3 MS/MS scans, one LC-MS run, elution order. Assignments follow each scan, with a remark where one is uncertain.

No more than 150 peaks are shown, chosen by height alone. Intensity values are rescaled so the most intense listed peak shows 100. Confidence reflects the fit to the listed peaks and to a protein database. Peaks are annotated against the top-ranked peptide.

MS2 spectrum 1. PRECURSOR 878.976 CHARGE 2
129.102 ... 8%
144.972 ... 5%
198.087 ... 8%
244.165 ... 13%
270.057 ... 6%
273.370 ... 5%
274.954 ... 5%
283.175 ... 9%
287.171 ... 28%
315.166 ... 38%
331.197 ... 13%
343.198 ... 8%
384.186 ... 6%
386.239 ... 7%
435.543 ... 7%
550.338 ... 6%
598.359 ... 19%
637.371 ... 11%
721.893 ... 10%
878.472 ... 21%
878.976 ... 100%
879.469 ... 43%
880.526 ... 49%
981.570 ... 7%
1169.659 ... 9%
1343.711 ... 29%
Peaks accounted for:
- y2, 244.165
- y3, 331.197
- y6, 598.359
- y10, 981.570
- y12, 1169.659
- y14, 1343.711
- y15²⁺, 721.893
- b4, 315.166
- y1-H2O, 129.102
- b3-H2O, 198.087
- a4, 287.171
- p²⁺, 878.976
- int(PGK), 283.175
- int(SGVV), 343.198
- int(PGKPAV), 550.338
Rank 1: ASGVVSSTSTPGKPAVSPK, probability 0.90
Matched intensity: 65% | Protein match: C-CAP/cofactor C-like domain-containing protein (TRIADDRAFT_63338, B3S128) | Precursor neutral mass: 1755.937 Da

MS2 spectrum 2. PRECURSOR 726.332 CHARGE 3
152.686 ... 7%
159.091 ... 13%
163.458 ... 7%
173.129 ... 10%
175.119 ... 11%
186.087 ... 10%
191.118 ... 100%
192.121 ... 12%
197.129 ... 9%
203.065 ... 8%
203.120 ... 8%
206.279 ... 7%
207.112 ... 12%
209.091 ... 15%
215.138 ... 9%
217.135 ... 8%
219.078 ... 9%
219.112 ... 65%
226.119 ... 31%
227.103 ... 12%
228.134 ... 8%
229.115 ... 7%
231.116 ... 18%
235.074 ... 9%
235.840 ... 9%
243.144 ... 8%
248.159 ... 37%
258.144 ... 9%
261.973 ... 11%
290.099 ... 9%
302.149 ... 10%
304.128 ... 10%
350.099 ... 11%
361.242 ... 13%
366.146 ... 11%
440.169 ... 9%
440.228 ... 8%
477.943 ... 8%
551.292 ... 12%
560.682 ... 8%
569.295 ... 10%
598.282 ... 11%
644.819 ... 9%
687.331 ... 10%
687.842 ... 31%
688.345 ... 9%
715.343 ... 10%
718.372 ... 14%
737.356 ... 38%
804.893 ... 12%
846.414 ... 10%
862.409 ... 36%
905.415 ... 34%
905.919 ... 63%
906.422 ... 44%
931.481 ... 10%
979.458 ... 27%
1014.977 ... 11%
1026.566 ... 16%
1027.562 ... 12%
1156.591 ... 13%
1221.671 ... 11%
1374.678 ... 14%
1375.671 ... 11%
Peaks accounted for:
- y2, 248.159
- y3, 361.242
- y8, 1026.566
- y11²⁺, 687.331
- y15²⁺, 905.415
- b2, 219.112
- b3, 366.146
- y9-H2O²⁺, 569.295
- b3-CH4SO, 302.149
- a2, 191.118
- int(SDS), 290.099
- int(M(ox)SD), 350.099
- a2 isotope, 192.121
- y15²⁺ isotope, 905.919
- y15²⁺ 2nd isotope, 906.422
- y8 isotope, 1027.562
Rank 1: FAM(ox)SDSFSMENFKEFLTK via the M+2 peak, probability 0.75; else another sequence or form, probability 0.25
Precursor neutral mass: 2175.974 Da (M+2 peak)

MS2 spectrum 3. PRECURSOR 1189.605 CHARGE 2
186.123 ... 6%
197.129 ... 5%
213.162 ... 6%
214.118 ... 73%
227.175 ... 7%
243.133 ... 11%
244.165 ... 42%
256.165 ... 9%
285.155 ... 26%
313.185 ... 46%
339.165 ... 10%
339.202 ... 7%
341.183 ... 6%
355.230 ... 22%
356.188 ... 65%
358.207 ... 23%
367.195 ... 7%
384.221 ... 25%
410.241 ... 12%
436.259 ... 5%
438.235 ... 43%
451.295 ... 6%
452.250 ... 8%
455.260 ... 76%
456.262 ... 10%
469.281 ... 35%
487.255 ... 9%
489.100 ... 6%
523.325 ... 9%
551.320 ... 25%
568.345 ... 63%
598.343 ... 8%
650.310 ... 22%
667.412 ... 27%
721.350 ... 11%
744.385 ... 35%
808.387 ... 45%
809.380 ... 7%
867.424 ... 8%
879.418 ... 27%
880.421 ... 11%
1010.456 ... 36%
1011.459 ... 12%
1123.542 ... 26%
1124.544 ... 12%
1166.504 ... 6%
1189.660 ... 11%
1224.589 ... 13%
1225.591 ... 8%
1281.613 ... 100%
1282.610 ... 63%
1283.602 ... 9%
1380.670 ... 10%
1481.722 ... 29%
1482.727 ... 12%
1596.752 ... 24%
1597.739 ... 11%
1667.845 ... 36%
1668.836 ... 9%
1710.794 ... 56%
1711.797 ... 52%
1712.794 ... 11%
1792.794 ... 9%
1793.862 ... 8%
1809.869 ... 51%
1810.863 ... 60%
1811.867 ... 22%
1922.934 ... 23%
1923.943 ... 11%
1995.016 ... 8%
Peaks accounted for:
- y2, 244.165
- y3, 358.207
- y4, 487.255
- y5, 650.310
- y6, 721.350
- y7, 808.387
- y8, 879.418
- y9, 1010.456
- y10, 1123.542
- y11, 1224.589
- y12, 1281.613
- y13, 1380.670
- y14, 1481.722
- y15, 1596.752
- y16, 1710.794
- y17, 1809.869
- y18, 1922.934
- b2, 214.118
- b3, 313.185
- b4, 384.221
- b5, 455.260
- b6, 568.345
- b7, 667.412
- y3-NH3, 341.183
- b4-NH3, 367.195
- b5-NH3, 438.235
- b6-NH3, 551.320
- a2, 186.123
- int(AAI), 256.165
- int(NVA), 285.155
- int(VAAI), 355.230
- b5 isotope, 456.262
- y8 isotope, 880.421
- y9 isotope, 1011.459
- y10 isotope, 1124.544
- y11 isotope, 1225.591
- y12 isotope, 1282.610
- y14 isotope, 1482.727
- y16 isotope, 1711.797
- y16 2nd isotope, 1712.794
- y17 isotope, 1810.863
- y17 2nd isotope, 1811.867
- y18 isotope, 1923.943
Rank 1: VNVAAIVNDTVGTLMASAYENPK via the M+1 peak, probability 0.99
Matched intensity: 78% | Protein match: Phosphotransferase (TRIADDRAFT_50939, B3S8Y6) | Precursor neutral mass: 2377.195 Da (M+1 peak)

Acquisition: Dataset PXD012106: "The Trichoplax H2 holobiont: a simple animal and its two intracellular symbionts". Organism of origin: Trichoplax sp. H2. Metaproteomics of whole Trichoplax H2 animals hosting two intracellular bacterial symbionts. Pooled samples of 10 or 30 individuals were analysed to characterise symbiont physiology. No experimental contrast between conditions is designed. The sample: material: whole animals. Proteolytic enzyme: trypsin. Instrument and fragmentation method: Q Exactive, HCD.